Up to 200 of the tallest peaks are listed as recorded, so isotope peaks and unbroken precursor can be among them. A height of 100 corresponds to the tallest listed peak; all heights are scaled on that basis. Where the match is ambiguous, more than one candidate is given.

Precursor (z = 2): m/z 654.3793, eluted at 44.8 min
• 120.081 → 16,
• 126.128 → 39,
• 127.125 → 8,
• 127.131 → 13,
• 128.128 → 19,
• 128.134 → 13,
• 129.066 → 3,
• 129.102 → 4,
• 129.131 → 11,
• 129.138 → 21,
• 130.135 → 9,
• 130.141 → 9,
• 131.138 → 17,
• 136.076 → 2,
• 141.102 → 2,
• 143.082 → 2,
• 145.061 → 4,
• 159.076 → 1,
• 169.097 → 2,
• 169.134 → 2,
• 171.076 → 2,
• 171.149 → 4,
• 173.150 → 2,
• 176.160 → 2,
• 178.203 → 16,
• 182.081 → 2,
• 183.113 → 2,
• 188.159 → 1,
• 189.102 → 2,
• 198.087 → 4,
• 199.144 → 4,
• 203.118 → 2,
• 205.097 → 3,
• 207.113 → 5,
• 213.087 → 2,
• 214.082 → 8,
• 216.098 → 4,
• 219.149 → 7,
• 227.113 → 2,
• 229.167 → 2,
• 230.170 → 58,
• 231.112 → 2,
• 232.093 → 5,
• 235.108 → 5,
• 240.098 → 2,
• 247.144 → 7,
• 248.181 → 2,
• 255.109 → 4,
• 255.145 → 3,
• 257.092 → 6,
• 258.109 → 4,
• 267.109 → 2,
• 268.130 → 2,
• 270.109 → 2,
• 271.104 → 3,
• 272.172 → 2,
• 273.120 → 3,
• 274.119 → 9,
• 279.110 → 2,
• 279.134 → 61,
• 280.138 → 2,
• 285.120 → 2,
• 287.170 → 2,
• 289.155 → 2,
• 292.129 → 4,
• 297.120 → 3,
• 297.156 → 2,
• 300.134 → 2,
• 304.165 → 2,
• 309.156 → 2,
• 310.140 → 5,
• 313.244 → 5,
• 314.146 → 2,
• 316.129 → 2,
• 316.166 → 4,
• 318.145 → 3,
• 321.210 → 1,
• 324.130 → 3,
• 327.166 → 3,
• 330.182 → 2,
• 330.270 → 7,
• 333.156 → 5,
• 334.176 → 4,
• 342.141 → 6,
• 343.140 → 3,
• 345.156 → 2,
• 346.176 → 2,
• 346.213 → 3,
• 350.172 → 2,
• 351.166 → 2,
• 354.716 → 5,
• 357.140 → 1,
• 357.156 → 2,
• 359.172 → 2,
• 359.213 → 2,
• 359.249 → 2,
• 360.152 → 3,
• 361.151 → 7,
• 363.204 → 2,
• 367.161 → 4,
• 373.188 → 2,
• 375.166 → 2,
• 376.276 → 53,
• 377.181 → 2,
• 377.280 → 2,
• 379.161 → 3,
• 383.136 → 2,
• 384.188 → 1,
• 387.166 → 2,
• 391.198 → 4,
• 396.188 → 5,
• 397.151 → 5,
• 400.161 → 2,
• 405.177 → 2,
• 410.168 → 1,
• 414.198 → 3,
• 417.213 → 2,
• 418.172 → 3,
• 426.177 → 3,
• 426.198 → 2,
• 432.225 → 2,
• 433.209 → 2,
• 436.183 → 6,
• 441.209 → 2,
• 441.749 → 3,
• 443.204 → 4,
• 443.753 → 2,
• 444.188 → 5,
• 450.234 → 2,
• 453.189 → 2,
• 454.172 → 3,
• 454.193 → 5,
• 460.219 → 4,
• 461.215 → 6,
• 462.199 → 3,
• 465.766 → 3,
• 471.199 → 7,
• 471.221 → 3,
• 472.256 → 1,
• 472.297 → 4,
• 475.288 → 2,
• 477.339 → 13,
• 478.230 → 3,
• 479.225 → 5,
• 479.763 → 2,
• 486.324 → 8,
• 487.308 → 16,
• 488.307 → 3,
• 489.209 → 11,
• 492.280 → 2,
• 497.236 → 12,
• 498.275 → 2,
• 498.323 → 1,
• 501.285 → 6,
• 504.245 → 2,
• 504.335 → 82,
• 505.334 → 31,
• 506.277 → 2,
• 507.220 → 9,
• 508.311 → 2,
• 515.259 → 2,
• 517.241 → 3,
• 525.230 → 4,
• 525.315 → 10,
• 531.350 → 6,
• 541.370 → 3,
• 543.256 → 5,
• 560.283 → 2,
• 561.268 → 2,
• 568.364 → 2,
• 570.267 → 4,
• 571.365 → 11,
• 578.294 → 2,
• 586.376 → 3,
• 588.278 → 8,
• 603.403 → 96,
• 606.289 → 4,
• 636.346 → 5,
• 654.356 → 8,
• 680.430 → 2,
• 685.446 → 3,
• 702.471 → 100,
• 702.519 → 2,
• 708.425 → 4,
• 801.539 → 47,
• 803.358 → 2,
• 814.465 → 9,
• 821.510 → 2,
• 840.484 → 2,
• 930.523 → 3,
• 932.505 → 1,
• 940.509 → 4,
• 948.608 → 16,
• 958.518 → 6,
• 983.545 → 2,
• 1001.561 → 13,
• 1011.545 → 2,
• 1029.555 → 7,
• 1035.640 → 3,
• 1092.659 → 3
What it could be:
1) GASGSFVVVQK(+229.16) (confidence 99%)
Chemical formula: C56[13C]4H99N14[15N]O17
Monoisotopic mass: 1306.7448 Da
Matched intensity: 62%
Bonds covered: 8 of 10
Protein: Heterochromatin protein 1-binding protein 3 (Hp1bp3, Q3TEA8)
Taxon: Mus musculus
Precursor neutral mass: 1306.744 Da
Fragment annotation: 120.081 -> imm F, 126.128 -> reporter, 127.125 -> reporter, 127.131 -> reporter, 128.128 -> reporter, 128.134 -> reporter, 129.131 -> reporter, 129.138 -> reporter, 130.135 -> reporter, 130.141 -> reporter, 131.138 -> reporter, 145.061 -> int. SG, 159.076 -> int. AS, 171.149 -> int. VV-CO, 198.087 -> b3-H2O, 199.144 -> int. VV, 207.113 -> int. SF-CO, 214.082 -> int. SGS-H2O, 216.098 -> b3, 219.149 -> int. FV-CO, 230.170 -> intact tag, 232.093 -> int. SGS, 235.108 -> int. SF, 247.144 -> int. FV, 255.109 -> b4-H2O, 273.120 -> b4, 274.119 -> int. GSF-H2O, 292.129 -> int. GSF, 316.166 -> int. SFV-H2O, 334.176 -> int. SFV, 342.141 -> b5-H2O, 346.213 -> int. FVV, 359.249 -> y1-NH3, 360.152 -> b5, 376.276 -> y1, 377.280 -> y1 isotope, 379.161 -> int. SGSF, 391.198 -> int. GSFV, 479.225 -> a6, 486.324 -> y2-H2O, 487.308 -> y2-NH3, 488.307 -> y2-NH3 isotope, 489.209 -> b6-H2O, 504.335 -> y2, 505.334 -> y2 isotope, 507.220 -> b6, 578.294 -> a7, 586.376 -> y3-NH3, 588.278 -> b7-H2O, 603.403 -> y3, 606.289 -> b7, 685.446 -> y4-NH3, 702.471 -> y4, 801.539 -> y5, 948.608 -> y6, 1035.640 -> y7, 1092.659 -> y8

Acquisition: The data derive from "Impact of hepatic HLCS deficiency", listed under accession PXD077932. The sample comes from Mus musculus. Sample conditions: run type: fraction series; material: liver; genotype: Hlcs floxed; time: 24 h fasted; tmt mix: eGFP-injected control and iCre-injected Hlcs liver knockout; fraction: 14. Proteins were cut into peptides with trypsin. Instrument and fragmentation method: Orbitrap Fusion Lumos, HCD.